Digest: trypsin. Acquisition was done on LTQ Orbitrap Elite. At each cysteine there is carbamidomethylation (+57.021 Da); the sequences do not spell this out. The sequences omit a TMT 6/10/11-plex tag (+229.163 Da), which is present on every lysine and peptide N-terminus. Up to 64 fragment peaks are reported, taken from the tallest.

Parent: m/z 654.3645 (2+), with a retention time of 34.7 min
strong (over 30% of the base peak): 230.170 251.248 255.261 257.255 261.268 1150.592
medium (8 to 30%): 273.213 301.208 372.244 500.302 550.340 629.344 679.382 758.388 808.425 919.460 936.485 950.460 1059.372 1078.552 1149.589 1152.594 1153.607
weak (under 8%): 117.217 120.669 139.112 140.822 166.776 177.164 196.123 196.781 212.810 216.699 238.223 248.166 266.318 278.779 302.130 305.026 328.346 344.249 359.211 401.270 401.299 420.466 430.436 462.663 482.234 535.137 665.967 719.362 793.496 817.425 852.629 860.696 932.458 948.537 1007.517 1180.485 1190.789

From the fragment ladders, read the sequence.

For the precursor at m/z 654.3645 in charge state 2+, the neutral mass is 1306.714 Da.

y series | from C-terminus | start H2O + H+ (19.018):
y? 550.340: +531.322 = an unresolved gap
y? 679.382: +129.042 = E
y? 808.425: +129.043 = E
y? 936.485: +128.060 = Q
y? 1007.517: +71.032 = A
Whole peptide (MH+) minus the last y ion: 300.20 = A with the terminal +229.16

b ladder, starting at 1.007 for a proton, read from the N-terminus:
b1 301.208: +300.201 = A with the terminal +229.16
b2 372.244: +71.036 = A
b3 500.302: +128.058 = Q
b4 629.344: +129.042 = E
b5 758.388: +129.044 = E
b7 932.458: +174.070 = a mass that would fit S + S
Difference between MH+ less water and the last b ion: 357.25 = K(+229.16)

These singly charged ions give only part of the sequence: AAQEE[174.070]K.

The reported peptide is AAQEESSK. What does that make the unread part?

174.070 = SS (calculated 174.064)
The whole peptide comes to 1306.713 Da, against 1306.714 measured.

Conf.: 99%
Fragment ions: 550.340: y3; 679.382: y4; 808.425: y5; 936.485: y6; 1007.517: y7; 301.208: b1; 372.244: b2; 500.302: b3; 629.344: b4; 758.388: b5; 932.458: b7; 919.460: y6-NH3; 273.213: a1; 344.249: a2; 230.170: tag ion